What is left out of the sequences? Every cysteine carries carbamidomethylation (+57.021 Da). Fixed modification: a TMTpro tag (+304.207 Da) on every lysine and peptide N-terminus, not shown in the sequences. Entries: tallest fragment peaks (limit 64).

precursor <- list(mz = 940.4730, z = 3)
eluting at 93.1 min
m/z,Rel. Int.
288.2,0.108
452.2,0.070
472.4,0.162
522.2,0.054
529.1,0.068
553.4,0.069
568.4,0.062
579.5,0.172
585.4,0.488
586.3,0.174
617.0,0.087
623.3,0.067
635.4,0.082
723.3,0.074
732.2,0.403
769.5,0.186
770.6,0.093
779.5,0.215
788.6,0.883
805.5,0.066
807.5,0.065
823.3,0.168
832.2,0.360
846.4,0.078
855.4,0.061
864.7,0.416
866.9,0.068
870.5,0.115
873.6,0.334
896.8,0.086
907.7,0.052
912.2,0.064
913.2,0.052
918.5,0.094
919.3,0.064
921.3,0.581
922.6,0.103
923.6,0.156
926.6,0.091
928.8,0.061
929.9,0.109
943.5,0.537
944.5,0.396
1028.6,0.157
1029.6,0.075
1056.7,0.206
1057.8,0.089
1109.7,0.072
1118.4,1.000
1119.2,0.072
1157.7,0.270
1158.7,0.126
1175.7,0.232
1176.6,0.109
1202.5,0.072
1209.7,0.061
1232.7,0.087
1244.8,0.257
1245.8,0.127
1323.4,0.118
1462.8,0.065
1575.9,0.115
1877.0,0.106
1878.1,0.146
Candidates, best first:
1. FTSETASFGN(deam)DLSTLPNFPAEIR (0.95)
Molecular formula: C120[13C]7H192N28[15N]2O42
Monoisotopic mass: 2818.3986 Da
Precursor neutral mass: 2818.397 Da
Residues the ladder does not order: F1-T2, S3-E4, A6-S7, N10-D11, N17-F18, P19-E21
Peak annotations: 288.2 is y2; 472.4 is y8²⁺; 529.1 is y9²⁺; 553.4 is b2; 568.4 is y5-NH3; 579.5 is y10²⁺; 585.4 is y5; 586.3 is y5 M+1; 617.0 is b9²⁺; 732.2 is b11²⁺; 769.5 is b4; 770.6 is b4 M+1; 779.5 is b12-H2O²⁺; 788.6 is b12²⁺; 823.3 is y15²⁺ or b13-H2O²⁺; 832.2 is b13²⁺; 846.4 is y7; 870.5 is b5; 873.6 is b14-H2O²⁺; 896.8 is y16²⁺; 923.6 is b6-H2O; 926.6 is y8-NH3; 943.5 is y8; 944.5 is y8 M+1; 1028.6 is b7; 1029.6 is b7 M+1; 1056.7 is y9; 1057.8 is y9 M+1; 1118.4 is b18²⁺; 1157.7 is y10; 1158.7 is y10 M+1; 1175.7 is b8; 1176.6 is b8 M+1; 1232.7 is b9; 1244.8 is y11; 1245.8 is y11 M+1; 1323.4 is b22²⁺; 1462.8 is b11; 1575.9 is b12; 1877.0 is b15; 1878.1 is b15 M+1

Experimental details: The sample originates from Streptomyces venezuelae. The study asks how the response regulator MtrA controls development in Streptomyces venezuelae, whose deletion mutant is bald on R2YE but sporulates on MYM agar. Wild-type and mtrA deletion strains were grown on MYM or R2YE (without glucose) agar and compared by TMT-multiplexed proteomics. Sample details: strain: NRRL B-65442; material: mycelium from agar colonies; time: 5 days; mixed channels: wild type and mtrA deletion, each on MYM agar and R2YE agar; genome: NZ_CP018074.1. The digesting enzyme was trypsin. Mass spectrometer: Orbitrap Eclipse. Fragmentation method: CID. Fragment m/z values are accurate only to about 0.5.